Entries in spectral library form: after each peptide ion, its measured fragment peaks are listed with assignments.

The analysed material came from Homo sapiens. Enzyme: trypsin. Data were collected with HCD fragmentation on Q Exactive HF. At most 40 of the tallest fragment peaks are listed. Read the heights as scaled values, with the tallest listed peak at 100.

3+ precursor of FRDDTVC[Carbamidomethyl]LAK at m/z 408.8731
734.347 (9) (b6)
706.350 (9) (a6)
635.277 (85) (b5)
617.267 (48) (b5-H2O)
607.280 (18) (a5)
591.244 (24)
590.336 (17) (y5)
588.346 (20)
534.230 (100) (b4)
491.264 (97) (y4)
419.204 (11) (b3)
416.261 (9)
387.163 (10) (internal-RDD)
345.158 (38) (internal-C[Carbamidomethyl]LA)
344.674 (14)
331.234 (27) (y3)
324.129 (9)
317.651 (10)
295.140 (11)
287.150 (22) (b2-NH3)
274.122 (38) (internal-C[Carbamidomethyl]L)
262.139 (12)
260.106 (9) (internal-VC[Carbamidomethyl])
246.127 (75) (internal-C[Carbamidomethyl]L-CO)
229.100 (9)
218.150 (72) (y2)
203.102 (11)
201.123 (9) (y2-NH3)
200.139 (13) (y2-H2O)
198.112 (11)
183.112 (11)
176.107 (9)
175.119 (20)
147.113 (62) (y1)
141.066 (9)
136.076 (13)
133.043 (24) (imm C(cam))
130.086 (38) (y1-NH3)
129.102 (67) (y1-H2O)
120.081 (42) (imm F)
Conf.: 99%